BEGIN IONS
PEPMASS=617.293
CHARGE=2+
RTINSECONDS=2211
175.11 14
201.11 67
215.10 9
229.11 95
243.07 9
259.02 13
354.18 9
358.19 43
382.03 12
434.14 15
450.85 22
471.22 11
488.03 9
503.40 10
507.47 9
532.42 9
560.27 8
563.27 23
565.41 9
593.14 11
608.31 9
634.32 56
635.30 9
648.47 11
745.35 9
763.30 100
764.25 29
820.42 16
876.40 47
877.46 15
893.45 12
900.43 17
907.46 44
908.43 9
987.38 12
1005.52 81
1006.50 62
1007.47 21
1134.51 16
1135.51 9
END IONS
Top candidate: VEEIEAEQMR
Confidence: confident
PTMs: none; Intensity explained: 75%; Bond coverage: 8 of 9; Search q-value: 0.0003; Precursor neutral mass: 1232.571 Da; Order not shown by the fragments: Q8-M9
Fragment assignments:
763.30 → y6
229.11 → b2
1005.52 → y8
201.11 → a2
1006.50 → y8 13C
634.32 → y5
876.40 → y7
358.19 → b3
764.25 → y6 13C
563.27 → y4
900.43 → a8
1134.51 → y9
877.46 → y7 13C
434.14 → y3
175.11 → y1
987.38 → y8-H2O
471.22 → b4
503.40 → y8^2
635.30 → y5 13C
608.31 → precursor-H2O^2
745.35 → y6-H2O
1135.51 → y9 13C

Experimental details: The digest was prepared with trypsin. Acquisition: HCD on Orbitrap Fusion. Fragment tolerance: 0.5 m/z.